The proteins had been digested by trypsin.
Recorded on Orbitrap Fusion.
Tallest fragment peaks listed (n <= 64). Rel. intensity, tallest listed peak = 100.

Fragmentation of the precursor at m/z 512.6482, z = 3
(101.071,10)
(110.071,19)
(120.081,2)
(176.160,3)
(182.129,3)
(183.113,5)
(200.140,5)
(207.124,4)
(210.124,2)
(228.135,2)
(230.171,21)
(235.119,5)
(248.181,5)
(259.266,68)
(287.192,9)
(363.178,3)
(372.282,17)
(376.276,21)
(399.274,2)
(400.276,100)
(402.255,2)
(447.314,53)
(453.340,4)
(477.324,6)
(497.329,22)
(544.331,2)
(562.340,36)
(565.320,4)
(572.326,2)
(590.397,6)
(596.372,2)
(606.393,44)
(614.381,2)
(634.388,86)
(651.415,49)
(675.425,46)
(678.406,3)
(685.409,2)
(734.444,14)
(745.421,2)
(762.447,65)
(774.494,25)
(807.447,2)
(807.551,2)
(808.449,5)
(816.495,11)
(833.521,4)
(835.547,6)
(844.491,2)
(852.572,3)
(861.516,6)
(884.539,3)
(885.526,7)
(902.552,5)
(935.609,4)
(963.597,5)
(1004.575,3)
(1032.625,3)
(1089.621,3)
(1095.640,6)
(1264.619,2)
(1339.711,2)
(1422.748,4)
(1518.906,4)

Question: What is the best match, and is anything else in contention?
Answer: [+229.1629]-GIPHQVLN[+0.9840]AK[+229.1629]
Conf.: confident

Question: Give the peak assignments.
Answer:
b2+	400.276
b4+	634.388
b5+	762.447
y2+	447.314
y4+	675.425
a4+	606.393
y3+	562.340
y5+	774.494
b3+	497.329
y1+	376.276
whole tag	230.171
immonium H	110.071
a2+	372.282
immonium Q	101.071
b1+	287.192
y6-NH3+	885.526
b6+	861.516
QV-CO internal	200.140
PH internal	235.119
y6+	902.552
a6+	833.521
PH-CO internal	207.124
b8+	1089.621
PHQ internal	363.178
b6-NH3+	844.491
QV internal	228.135
b5-NH3+	745.421
b9-NH3++	572.326
y3-H2O+	544.331

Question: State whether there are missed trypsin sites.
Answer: Count: 0.

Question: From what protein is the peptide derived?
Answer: Protein translocase subunit SecA (secA, P28366), residues 453 to 462.

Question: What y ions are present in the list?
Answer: y1, y2, y3, y4, y5 and y6.